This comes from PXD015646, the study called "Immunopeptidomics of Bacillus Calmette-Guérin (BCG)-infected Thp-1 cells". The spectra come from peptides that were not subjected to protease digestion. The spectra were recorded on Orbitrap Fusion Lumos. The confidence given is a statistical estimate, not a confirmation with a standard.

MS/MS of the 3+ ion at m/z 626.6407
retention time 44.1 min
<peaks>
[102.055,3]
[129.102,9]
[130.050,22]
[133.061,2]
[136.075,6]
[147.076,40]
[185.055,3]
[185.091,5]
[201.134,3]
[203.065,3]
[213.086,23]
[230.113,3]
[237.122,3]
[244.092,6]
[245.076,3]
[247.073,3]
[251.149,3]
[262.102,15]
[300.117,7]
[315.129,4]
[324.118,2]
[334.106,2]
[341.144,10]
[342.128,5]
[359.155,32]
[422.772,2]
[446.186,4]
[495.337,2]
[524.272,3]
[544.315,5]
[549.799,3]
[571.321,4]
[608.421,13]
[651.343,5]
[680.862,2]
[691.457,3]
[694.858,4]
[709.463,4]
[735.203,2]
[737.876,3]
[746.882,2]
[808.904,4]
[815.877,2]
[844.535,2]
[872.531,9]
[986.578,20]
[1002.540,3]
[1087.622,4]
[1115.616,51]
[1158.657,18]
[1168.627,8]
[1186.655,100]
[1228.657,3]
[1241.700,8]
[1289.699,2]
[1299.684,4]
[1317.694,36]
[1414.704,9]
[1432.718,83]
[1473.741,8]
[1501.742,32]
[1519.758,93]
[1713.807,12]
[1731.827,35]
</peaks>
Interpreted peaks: 147.08 [y1], 262.10 [y2], 359.16 [y3], 446.19 [y4], 495.34 [b4], 608.42 [b5], 709.46 [b6], 872.53 [b7], 986.58 [b8], 1115.62 [b9], 1186.66 [b10], 1317.69 [b11], 1432.72 [b12], 1519.76 [b13], 808.90 [b14²⁺], 1731.83 [b15], 130.05 [y1-NH3], 244.09 [y2-H2O], 245.08 [y2-NH3], 341.14 [y3-H2O], 342.13 [y3-NH3], 691.46 [b6-H2O], 549.80 [b9-NH3²⁺], 1299.68 [b11-H2O], 1414.70 [b12-H2O], 1501.74 [b13-H2O], 1713.81 [b15-H2O], 844.54 [a7], 1087.62 [a9], 1158.66 [a10], 1289.70 [a11], 185.06 [int DS-H2O], 185.09 [int SP], 203.07 [int DS], 213.09 [int PD], 247.07 [int MD], 300.12 [int DSP], 315.13 [int NEA], 334.11 [int MDS], 102.06 [Imm-E], 136.08 [Imm-Y]
Assignment: KPRIITYNEAMDSPDQ
Est. probability: 65%
Next best: PKRIITYNEAMDSPDQ (10%)